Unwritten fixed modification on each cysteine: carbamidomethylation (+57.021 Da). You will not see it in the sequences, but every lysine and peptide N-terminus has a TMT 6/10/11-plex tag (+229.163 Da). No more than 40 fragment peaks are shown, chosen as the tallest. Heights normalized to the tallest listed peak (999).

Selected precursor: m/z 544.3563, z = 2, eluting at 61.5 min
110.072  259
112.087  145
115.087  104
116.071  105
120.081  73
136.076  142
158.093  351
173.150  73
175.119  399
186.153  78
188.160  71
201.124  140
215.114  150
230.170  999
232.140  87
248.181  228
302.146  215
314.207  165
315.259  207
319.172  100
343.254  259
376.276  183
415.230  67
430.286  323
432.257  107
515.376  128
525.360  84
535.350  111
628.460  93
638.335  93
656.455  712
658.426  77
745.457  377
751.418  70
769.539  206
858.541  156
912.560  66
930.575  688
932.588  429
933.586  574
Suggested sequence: LSLLLSGR, probability 99%
Molecular formula: C46[13C]4H91N12[15N]O13
Monoisotopic mass: 1086.6964 Da
Precursor mass error: +1.5 ppm
Intensity explained: 62%
Backbone bonds with an ion: 6 of 7
Organism: Mus musculus
Stretches of unproven order: none
Assignments: y1 = 175.119, y2 = 232.140, y3 = 319.172, y4 = 432.257, y6 = 658.426, y7 = 745.457, b1 = 343.254, b2 = 430.286, b4 = 656.455, b5 = 769.539, y1-NH3 = 158.093, y2-NH3 = 215.114, y3-NH3 = 302.146, y4-NH3 = 415.230, b3-H2O = 525.360, a1 = 315.259, a3 = 515.376, a4 = 628.460, p-H2O++ = 535.350, int SL = 201.124, int SLL = 314.207, R-NH3 immonium = 112.087, intact tag = 230.170

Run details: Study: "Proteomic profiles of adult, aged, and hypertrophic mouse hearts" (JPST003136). The sample was taken from Mus musculus. Experimental condition: strain: C57BL/6J; material: heart left ventricle. Proteins were digested with trypsin. These are HCD spectra acquired on Q Exactive.